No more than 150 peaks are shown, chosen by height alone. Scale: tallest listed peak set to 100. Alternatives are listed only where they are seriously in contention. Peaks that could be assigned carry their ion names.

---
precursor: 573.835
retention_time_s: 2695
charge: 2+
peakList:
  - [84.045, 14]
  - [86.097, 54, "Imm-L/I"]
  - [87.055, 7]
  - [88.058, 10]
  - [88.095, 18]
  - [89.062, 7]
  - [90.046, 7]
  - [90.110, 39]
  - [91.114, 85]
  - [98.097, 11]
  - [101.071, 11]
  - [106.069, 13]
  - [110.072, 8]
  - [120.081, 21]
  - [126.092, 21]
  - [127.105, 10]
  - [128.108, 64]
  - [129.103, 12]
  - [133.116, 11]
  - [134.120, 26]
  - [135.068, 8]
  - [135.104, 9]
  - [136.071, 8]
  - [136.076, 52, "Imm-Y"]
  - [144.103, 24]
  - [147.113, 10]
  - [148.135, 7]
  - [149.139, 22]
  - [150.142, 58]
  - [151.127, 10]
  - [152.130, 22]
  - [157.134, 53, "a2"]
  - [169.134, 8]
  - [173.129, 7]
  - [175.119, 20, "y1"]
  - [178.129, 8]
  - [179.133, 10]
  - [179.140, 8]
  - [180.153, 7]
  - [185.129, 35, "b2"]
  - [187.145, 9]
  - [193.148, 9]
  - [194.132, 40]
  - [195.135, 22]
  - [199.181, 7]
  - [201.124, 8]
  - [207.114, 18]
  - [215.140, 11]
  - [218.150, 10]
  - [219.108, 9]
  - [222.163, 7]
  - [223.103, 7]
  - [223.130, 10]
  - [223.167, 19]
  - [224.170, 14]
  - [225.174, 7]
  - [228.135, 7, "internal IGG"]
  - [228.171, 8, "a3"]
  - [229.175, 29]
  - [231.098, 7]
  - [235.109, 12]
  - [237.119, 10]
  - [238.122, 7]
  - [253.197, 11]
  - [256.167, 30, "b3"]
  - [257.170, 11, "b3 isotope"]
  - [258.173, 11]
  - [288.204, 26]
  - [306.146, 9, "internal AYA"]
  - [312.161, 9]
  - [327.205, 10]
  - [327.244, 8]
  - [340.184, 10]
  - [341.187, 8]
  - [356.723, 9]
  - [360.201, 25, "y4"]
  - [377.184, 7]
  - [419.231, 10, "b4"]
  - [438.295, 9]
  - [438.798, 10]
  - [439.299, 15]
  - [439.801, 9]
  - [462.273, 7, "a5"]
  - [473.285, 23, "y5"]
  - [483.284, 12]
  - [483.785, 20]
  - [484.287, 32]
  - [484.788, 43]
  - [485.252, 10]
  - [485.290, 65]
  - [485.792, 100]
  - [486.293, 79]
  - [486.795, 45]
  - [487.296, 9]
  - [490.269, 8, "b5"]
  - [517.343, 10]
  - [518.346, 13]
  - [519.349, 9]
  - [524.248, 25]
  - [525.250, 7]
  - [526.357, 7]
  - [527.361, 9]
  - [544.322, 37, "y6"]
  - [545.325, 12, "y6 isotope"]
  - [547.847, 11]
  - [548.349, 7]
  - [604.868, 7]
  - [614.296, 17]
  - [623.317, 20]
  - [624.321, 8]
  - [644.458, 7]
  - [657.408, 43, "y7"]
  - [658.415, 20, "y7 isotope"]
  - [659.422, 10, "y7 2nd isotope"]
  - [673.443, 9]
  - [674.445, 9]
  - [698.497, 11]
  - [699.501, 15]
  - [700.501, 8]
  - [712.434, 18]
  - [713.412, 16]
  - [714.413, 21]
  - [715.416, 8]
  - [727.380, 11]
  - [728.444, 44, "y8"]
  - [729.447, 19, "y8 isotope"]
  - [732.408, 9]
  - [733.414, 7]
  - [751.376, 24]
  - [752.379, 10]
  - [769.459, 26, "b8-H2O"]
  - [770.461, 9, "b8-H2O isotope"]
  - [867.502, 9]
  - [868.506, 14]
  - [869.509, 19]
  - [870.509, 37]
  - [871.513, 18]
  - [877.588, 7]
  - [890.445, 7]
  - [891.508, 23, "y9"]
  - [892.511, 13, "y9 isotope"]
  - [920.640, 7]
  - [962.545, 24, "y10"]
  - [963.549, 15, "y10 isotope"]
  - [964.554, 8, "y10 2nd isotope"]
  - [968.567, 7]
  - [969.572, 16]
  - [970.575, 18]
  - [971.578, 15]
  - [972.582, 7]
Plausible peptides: {"ALAYALAIGGAR": "almost certain"}
Precursor neutral mass: 1145.655 Da

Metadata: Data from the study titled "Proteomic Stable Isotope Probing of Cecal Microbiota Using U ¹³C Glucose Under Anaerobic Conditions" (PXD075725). The digesting enzyme was trypsin. Acquisition details: instrument Orbitrap Fusion Lumos, fragmentation HCD.